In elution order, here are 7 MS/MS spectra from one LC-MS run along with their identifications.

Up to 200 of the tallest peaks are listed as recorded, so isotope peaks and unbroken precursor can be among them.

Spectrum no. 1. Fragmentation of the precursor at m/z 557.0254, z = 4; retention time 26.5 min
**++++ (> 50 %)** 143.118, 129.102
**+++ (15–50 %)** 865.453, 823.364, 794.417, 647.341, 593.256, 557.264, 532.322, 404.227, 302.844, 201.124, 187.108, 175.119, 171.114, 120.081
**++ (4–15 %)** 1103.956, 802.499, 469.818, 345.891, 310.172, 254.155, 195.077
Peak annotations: 175.119 = y1+, 404.227 = y3+, 532.322 = y4+, 647.341 = y5+, 794.417 = y6+, 865.453 = y7+, 171.114 = b2+, 143.118 = a2+, 120.081 = imm(F)
Suggested sequence: GLQTDQSKSGTQEAFDKTQR
How sure: 90%
Other contenders: none found
PTMs: none
Bonds covered: 7 of 19
Measured neutral mass: 2224.072 Da

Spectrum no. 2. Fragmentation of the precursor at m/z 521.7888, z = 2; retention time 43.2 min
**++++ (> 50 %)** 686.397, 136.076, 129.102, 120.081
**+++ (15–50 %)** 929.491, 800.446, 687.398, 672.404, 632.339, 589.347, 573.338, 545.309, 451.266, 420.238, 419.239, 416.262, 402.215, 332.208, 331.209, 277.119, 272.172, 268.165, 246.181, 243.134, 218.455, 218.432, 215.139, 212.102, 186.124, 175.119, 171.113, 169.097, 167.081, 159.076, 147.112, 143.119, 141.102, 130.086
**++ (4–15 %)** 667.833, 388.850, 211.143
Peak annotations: 175.119 = y1+, 272.172 = y2+, 419.239 = y3+, 589.347 = y5+, 686.397 = y6+, 800.446 = y7+, 929.491 = y8+, 243.134 = b2+, 402.215 = y3-NH3+, 215.139 = a2+, 268.165 = int(PAV), 120.081 = imm(F), 687.398 = y6+ 13C
Suggested sequence: IENPAVFPR
How sure: 99%
Other contenders: none found
PTMs: none
Bonds covered: 7 of 8
Measured neutral mass: 1041.563 Da

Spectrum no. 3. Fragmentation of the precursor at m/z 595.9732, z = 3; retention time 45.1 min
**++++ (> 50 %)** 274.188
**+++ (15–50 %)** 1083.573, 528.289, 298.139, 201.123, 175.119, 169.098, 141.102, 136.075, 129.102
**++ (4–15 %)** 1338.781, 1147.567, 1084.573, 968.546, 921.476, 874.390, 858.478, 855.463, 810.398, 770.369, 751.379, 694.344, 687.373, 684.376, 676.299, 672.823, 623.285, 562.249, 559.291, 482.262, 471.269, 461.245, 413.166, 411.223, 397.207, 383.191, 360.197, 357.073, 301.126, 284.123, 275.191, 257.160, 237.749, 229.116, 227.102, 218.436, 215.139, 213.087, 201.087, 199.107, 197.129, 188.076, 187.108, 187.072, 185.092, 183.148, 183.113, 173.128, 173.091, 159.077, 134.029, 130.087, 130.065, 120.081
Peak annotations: 175.119 = y1+, 274.188 = y2+, 623.285 = y5+, 751.379 = y6+, 921.476 = y8+, 461.245 = y8++, 1147.567 = y10+, 229.116 = b2+, 397.207 = b4+, 257.160 = y2-NH3+, 1083.573 = y10-CH4SO+, 201.123 = a2+, 284.123 = int(DPA), 298.139 = int(PAE), 411.223 = int(PAEL), 413.166 = int(DPAE), 275.191 = y2+ 13C, 1084.573 = y10-CH4SO+ 13C
Suggested sequence: IDPAELPEGIKM[+15.9949]SDVR
How sure: 99%
Other contenders: none found
PTMs: oxidation on M12
Bonds covered: 8 of 15
Measured neutral mass: 1784.898 Da

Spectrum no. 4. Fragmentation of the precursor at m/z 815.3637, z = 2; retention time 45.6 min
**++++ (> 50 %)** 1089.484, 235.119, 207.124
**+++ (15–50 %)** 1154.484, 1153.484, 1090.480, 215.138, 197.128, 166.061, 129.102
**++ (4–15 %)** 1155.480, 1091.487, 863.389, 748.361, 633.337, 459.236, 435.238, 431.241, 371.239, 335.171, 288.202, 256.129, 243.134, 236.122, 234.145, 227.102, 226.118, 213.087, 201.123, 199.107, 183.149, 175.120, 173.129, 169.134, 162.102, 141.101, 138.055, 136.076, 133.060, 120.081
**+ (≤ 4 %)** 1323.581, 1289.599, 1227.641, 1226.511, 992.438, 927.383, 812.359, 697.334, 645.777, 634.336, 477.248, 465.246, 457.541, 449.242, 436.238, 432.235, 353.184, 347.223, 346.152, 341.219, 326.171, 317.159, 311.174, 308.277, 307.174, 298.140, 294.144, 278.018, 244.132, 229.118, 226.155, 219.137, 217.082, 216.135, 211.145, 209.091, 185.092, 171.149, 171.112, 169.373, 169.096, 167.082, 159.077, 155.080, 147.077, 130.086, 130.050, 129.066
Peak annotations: 175.120 = y1+, 288.202 = y2+, 435.238 = y3+, 697.334 = y5+, 812.359 = y6+, 927.383 = y7+, 1153.484 = y9+, 645.777 = y10++, 243.134 = b2+, 477.248 = b4+, 371.239 = y3-CH4SO+, 633.337 = y5-CH4SO+, 748.361 = y6-CH4SO+, 863.389 = y7-CH4SO+, 992.438 = y8-CH4SO+, 1089.484 = y9-CH4SO+, 459.236 = b4-H2O+, 215.138 = a2+, 120.081 = imm(F), 436.238 = y3+ 13C, 634.336 = y5-CH4SO+ 13C, 1090.480 = y9-CH4SO+ 13C, 1091.487 = y9-CH4SO+ 13C2, 1154.484 = y9+ 13C, 1155.480 = y9+ 13C2
Suggested sequence: EIPHPEDDFDM[+15.9949]LR
How sure: 99%
Other contenders: none found
PTMs: oxidation on M11
Bonds covered: 9 of 12
Measured neutral mass: 1628.713 Da

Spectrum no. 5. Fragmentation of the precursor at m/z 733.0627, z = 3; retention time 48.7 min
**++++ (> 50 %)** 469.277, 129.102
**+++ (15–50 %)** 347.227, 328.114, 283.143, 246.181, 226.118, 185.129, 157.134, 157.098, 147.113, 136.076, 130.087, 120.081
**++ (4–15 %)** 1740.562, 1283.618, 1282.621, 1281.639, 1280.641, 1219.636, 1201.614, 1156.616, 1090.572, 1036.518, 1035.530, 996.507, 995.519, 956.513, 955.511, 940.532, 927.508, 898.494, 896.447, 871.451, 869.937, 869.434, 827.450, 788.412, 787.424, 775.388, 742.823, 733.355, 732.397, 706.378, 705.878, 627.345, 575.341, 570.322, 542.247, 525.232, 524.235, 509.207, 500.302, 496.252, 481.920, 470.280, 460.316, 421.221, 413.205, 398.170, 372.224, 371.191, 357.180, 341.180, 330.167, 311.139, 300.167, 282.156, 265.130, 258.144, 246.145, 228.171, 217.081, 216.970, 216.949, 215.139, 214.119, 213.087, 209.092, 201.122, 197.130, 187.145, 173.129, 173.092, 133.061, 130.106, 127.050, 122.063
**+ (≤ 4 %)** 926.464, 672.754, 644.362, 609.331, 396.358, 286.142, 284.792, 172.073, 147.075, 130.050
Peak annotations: 147.113 = y1+, 246.181 = y2+, 347.227 = y3+, 460.316 = y4+, 575.341 = y5+, 787.424 = y7+, 871.451 = y16++, 157.098 = b2+, 214.119 = b3+, 705.878 = b14++, 869.434 = b17++, 130.087 = y1-NH3+, 228.171 = y2-H2O+, 311.139 = b4-NH3+, 496.252 = b6-NH3+, 129.102 = a2+, 300.167 = int(GNK), 328.114 = int(PDD), 330.167 = int(DIT), 500.302 = int(VRFP), 524.235 = int(PVPDD), 542.247 = int(PDDIT), 120.081 = imm(F), 130.106 = a2+ 13C, 706.378 = b14++ 13C, 869.937 = b17++ 13C
Suggested sequence: GVGNKGNANVRFPVPDDITVK
How sure: 90%
Other contenders: none found
PTMs: none
Bonds covered: 9 of 20
Measured neutral mass: 2196.166 Da

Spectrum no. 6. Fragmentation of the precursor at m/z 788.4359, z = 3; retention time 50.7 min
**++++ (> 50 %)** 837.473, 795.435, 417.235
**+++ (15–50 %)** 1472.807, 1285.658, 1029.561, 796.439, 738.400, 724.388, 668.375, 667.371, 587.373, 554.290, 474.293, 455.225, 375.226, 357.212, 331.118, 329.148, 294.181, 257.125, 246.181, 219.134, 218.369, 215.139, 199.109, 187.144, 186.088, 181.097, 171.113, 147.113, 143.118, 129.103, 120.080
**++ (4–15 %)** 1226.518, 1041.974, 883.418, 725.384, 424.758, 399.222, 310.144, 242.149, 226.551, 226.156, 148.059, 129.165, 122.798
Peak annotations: 147.113 = y1+, 246.181 = y2+, 375.226 = y3+, 474.293 = y4+, 587.373 = y5+, 1029.561 = y9+, 1285.658 = y12+, 171.113 = b2+, 724.388 = b7+, 837.473 = b8+, 129.103 = y1-H2O+, 357.212 = y3-H2O+, 143.118 = a2+, 257.125 = int(GQA), 329.148 = int(NDV), 455.225 = int(PKND), 554.290 = int(PKNDV)
Suggested sequence: AVPKNDVLQIGQAGEQQLVEVK
How sure: 90%
Other contenders: none found
PTMs: none
Bonds covered: 10 of 21
Measured neutral mass: 2362.286 Da

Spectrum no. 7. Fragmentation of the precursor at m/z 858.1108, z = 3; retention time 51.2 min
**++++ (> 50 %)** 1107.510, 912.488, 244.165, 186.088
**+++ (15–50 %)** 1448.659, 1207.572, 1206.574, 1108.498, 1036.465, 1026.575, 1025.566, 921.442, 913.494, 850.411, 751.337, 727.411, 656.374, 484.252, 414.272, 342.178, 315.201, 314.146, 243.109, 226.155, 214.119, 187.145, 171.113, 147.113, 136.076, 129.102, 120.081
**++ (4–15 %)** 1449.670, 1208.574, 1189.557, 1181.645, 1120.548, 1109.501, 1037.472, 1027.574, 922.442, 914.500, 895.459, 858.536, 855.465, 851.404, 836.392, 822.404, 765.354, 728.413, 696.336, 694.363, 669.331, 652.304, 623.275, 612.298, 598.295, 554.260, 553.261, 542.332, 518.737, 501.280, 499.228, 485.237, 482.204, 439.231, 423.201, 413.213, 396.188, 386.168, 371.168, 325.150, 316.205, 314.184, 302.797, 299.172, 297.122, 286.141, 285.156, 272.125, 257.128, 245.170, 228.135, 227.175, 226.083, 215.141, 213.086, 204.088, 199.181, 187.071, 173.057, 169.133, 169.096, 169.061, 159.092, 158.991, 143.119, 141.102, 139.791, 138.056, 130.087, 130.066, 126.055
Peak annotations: 147.113 = y1+, 244.165 = y2+, 315.201 = y3+, 414.272 = y4+, 542.332 = y5+, 656.374 = y6+, 727.411 = y7+, 855.465 = y8+, 912.488 = y9+, 1025.566 = y10+, 1181.645 = y12+, 173.057 = b2+, 272.125 = b3+, 386.168 = b4+, 485.237 = b5+, 751.337 = b7+, 850.411 = b8+, 921.442 = b9+, 1036.465 = b10+, 518.737 = b10++, 1107.510 = b11+, 554.260 = b11++, 1206.574 = b12+, 696.336 = b14++, 1448.659 = b15+, 129.102 = y1-H2O+, 130.087 = y1-NH3+, 226.155 = y2-H2O+, 895.459 = y9-NH3+, 1189.557 = b12-NH3+, 652.304 = b13-NH3++, 822.404 = b17-NH3++, 1120.548 = b23-H2O++, 141.102 = int(AP-CO), 143.119 = int(VA-CO), 169.096 = int(AP), 171.113 = int(VA), 186.088 = int(NA), 187.071 = int(AD), 214.119 = int(VN), 228.135 = int(QV), 243.109 = int(NQ), 285.156 = int(AVN), 286.141 = int(VAD), 299.172 = int(LGQ), 314.146 = int(QAN), 342.178 = int(NQV), 371.168 = int(GQAN), 413.213 = int(ANQV), 423.201 = int(HVAD), 245.170 = y2+ 13C, 316.205 = y3+ 13C, 728.413 = y7+ 13C, 913.494 = y9+ 13C, 914.500 = y9+ 13C2, 922.442 = b9+ 13C, 1026.575 = y10+ 13C, 1027.574 = y10+ 13C2, 1037.472 = b10+ 13C, 1207.572 = b12+ 13C, 1208.574 = b12+ 13C2, 1449.670 = b15+ 13C
Suggested sequence: DGVNVEHVADAVNAGVLGQANQVAPK
How sure: 99%
Other contenders: none found
PTMs: none
Bonds covered: 22 of 25
Measured neutral mass: 2571.311 Da

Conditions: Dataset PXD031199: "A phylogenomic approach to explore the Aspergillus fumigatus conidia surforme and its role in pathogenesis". Experimental condition: material: conidial surface peptides (trypsin shaving); medium: potato dextrose agar. Digest: trypsin. Instrument = Q Exactive HF.